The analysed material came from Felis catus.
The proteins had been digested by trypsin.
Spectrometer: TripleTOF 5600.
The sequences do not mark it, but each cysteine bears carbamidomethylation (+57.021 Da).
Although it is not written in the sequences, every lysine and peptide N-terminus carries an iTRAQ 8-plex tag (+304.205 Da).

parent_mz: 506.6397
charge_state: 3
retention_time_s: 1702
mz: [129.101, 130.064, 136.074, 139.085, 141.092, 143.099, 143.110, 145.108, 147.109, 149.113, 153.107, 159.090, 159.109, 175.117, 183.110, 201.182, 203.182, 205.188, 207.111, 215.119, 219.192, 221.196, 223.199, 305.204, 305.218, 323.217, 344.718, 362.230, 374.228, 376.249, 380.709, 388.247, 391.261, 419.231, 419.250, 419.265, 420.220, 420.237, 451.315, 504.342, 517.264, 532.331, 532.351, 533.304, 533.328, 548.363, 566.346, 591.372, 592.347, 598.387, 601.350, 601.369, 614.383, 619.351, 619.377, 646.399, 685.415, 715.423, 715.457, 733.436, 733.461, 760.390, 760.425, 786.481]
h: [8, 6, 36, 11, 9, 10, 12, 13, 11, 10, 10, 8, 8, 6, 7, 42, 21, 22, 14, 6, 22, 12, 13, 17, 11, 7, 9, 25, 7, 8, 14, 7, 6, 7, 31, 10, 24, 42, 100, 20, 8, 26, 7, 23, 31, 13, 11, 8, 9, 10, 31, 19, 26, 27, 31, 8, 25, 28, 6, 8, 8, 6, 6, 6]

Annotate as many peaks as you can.
m/z 451.315: y1 +K
m/z 685.415: y3 +YA
m/z 362.230: b1 +G
m/z 532.331: b3 +VA
m/z 504.342: a3
m/z 136.074: Y immonium

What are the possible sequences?
#1 GVAISTYAK: 95%

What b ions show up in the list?
b1 and b3.

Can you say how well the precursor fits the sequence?
Since the calculated m/z is 506.6431, the error works out to -6.7 ppm.

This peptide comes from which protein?
Rho GTPase activating protein 39 (ARHGAP39, A0ABI7VSB3), residues 907 to 915.